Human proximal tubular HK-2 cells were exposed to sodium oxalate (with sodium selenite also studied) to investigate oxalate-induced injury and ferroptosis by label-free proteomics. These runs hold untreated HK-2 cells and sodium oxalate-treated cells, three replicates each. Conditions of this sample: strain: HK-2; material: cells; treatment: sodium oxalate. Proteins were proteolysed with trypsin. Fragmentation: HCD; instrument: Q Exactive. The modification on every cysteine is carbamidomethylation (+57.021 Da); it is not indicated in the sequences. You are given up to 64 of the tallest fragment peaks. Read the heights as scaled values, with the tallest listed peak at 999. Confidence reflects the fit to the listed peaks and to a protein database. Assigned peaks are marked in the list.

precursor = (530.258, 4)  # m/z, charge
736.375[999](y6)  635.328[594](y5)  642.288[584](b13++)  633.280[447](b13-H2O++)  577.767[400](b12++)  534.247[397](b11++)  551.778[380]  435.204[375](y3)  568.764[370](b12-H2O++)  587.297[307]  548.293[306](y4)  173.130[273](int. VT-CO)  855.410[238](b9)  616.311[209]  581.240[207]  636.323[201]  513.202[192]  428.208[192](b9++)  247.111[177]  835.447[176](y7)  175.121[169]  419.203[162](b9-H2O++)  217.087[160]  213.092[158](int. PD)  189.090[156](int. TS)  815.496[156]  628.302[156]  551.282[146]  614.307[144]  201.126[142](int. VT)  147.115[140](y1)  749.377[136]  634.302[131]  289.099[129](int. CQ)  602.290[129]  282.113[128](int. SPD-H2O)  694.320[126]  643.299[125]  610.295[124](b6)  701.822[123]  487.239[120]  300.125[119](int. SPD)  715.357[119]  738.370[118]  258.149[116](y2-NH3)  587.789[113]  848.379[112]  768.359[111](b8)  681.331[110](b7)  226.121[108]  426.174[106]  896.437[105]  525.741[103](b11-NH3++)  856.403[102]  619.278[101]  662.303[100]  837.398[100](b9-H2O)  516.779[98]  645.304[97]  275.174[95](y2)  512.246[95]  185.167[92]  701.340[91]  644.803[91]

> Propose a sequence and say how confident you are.
1) KSEAGHASSPDSEVTSLCQK 99%

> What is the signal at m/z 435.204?
Peak m/z 435.204 -> y3: the last 3 residues (CQK), charge 1+.